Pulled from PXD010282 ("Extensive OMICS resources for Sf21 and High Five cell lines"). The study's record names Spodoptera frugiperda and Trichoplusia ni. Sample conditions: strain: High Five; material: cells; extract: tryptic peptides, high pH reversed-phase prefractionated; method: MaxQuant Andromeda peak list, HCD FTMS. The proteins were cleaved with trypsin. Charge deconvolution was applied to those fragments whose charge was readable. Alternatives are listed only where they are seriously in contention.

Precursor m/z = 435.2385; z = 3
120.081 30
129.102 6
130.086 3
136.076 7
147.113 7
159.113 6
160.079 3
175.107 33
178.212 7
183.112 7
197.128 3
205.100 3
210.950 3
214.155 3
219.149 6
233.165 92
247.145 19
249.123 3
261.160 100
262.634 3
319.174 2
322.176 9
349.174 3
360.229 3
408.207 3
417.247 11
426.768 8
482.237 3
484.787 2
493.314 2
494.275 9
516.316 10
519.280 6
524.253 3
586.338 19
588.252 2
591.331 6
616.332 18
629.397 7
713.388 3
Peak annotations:
  147.113 y1 +K
  349.174 y3 +SD
  519.280 y5 +GL
  616.332 y6 +P
  713.388 y7 +P
  494.275 b5
  591.331 b6 +P
  129.102 y1-H2O
  130.086 y1-NH3
  159.113 a2
Call: SVGHLPPPGLSDK 90%
Precursor mass error: +0.4 ppm; Intensity explained: 14%; Cleavages seen: 6 of 12; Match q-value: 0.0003